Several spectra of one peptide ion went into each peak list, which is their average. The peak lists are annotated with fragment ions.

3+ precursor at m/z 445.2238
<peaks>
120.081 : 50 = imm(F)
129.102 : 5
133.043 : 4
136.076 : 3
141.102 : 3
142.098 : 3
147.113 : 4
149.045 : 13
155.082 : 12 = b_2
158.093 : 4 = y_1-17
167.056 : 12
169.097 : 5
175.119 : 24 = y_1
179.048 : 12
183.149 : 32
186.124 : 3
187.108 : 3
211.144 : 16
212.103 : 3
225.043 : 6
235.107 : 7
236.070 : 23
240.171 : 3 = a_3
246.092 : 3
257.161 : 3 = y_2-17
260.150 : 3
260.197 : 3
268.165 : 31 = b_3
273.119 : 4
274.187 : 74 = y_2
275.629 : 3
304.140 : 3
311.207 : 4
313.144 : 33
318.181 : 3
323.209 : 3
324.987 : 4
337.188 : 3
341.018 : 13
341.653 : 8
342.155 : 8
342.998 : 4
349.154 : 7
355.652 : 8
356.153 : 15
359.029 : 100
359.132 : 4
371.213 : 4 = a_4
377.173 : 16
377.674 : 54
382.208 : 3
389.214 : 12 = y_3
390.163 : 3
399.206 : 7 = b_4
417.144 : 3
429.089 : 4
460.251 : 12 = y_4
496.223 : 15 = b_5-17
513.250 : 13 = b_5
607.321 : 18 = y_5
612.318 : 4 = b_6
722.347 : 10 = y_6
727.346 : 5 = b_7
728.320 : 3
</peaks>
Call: PGLMNVDFADVR
Match probability: 99%
Explained intensity: 39%; Protein: Cell division protein FtsZ (ftsZ, P0A9A6); Species: Escherichia coli; Order not shown by the fragments: P1-G2

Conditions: Taxonomy: Escherichia coli. Fragmentation | HCD.